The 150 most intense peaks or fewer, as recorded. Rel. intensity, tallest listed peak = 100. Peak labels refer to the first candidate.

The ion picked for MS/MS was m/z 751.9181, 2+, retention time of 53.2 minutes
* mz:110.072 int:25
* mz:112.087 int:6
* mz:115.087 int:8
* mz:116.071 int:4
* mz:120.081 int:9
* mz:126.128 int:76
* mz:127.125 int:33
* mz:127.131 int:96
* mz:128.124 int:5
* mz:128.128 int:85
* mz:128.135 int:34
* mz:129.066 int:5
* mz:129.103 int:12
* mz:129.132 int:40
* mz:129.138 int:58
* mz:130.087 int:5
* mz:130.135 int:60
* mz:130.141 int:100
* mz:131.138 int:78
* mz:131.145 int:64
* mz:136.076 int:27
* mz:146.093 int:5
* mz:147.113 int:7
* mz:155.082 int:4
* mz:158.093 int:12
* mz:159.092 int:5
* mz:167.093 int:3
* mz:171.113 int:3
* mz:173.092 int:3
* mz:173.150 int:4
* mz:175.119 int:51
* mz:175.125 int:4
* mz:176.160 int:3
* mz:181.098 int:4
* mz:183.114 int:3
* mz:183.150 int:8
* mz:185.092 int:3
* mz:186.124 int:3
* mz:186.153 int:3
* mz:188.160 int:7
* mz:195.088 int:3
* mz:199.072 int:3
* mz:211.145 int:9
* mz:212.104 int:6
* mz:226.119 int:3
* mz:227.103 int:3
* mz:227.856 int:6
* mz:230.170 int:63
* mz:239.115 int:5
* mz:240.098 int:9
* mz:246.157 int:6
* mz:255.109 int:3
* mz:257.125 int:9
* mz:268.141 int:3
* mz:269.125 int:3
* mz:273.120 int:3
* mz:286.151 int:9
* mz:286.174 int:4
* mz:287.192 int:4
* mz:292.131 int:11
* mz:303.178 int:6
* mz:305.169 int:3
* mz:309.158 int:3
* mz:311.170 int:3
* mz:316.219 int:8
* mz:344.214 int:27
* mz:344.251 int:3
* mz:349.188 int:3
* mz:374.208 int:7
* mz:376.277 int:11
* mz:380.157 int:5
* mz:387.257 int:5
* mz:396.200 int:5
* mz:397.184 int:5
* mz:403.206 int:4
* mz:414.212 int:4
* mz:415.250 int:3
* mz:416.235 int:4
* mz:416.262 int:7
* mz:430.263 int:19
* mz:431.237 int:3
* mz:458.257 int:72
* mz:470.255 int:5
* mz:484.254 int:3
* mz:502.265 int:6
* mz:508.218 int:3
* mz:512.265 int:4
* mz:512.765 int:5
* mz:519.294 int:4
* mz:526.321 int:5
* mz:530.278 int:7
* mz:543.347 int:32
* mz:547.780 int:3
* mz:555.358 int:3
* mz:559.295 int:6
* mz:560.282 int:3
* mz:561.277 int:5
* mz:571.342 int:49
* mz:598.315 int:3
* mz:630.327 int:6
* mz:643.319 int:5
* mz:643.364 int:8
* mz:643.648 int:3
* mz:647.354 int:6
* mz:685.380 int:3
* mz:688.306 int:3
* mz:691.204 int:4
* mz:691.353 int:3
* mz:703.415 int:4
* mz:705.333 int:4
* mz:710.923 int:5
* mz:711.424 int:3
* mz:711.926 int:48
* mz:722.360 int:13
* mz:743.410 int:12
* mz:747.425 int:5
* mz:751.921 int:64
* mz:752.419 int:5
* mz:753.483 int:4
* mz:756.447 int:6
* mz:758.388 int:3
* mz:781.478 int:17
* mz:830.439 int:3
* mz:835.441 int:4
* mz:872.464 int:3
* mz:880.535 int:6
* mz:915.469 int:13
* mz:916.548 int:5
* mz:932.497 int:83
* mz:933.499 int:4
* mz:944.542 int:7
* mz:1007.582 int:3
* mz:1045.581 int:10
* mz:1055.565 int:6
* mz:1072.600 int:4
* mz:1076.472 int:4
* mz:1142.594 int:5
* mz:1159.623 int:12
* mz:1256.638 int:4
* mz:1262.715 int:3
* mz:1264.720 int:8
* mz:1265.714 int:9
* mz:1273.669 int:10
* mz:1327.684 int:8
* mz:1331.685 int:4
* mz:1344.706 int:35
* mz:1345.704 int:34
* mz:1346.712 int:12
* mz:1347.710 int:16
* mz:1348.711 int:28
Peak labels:
  130.141 tag reporter
  127.131 tag reporter
  128.128 tag reporter
  932.497 y7
  131.138 tag reporter
  126.128 tag reporter
  458.257 b2
  131.145 tag reporter
  751.921 precursor++
  230.170 intact tag
  130.135 tag reporter
  129.138 tag reporter
  175.119 y1
  571.342 b3
  129.132 tag reporter
  128.135 tag reporter
  127.125 tag reporter
  543.347 a3
  136.076 imm. Y
  344.214 b1
  430.263 a2
  781.478 b5
  915.469 y7-NH3
  722.360 y5
  1159.623 y9
  158.093 y1-NH3
  743.410 precursor-NH3++
  292.131 int YQ
  1045.581 y8
  211.145 int IP
  257.125 int QQ
  286.151 y2-NH3
  183.150 int IP-CO
  316.219 a1
  944.542 b6
  374.208 int PIY
  112.087 imm. R-NH3
  1055.565 b7-NH3
  502.265 int PIYQ
  303.178 y2
  559.295 y4
  630.327 int PIYQQ
  916.548 a6
  128.124 tag reporter
  1142.594 y9-NH3
  752.419 precursor++ M+1
  414.212 y3-NH3
  933.499 y7 M+1
  705.333 y5-NH3
  835.441 y6
  1072.600 b7
  753.483 a5
  758.388 int PIYQQQ
  431.237 y3
Proposed peptides:
1) [TMT6plex]-NNIPIYQQQR: confident
Formula: C63[13C]4H108N19[15N]O19; Precursor error: +0.8 ppm; Share of listed intensity explained: 71%; Backbone bonds with an ion: 9 of 9; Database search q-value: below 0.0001

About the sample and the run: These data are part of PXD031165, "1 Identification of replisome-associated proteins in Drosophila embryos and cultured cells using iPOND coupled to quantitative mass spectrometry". The sample was obtained from Drosophila melanogaster. Recorded for this sample: extract: iPOND streptavidin pull-down of EdU-labelled nascent chromatin; multiplexed conditions: EdU pulse and thymidine chase replicates. The peptides come from proteins digested with trypsin. Fragment ions were generated by HCD.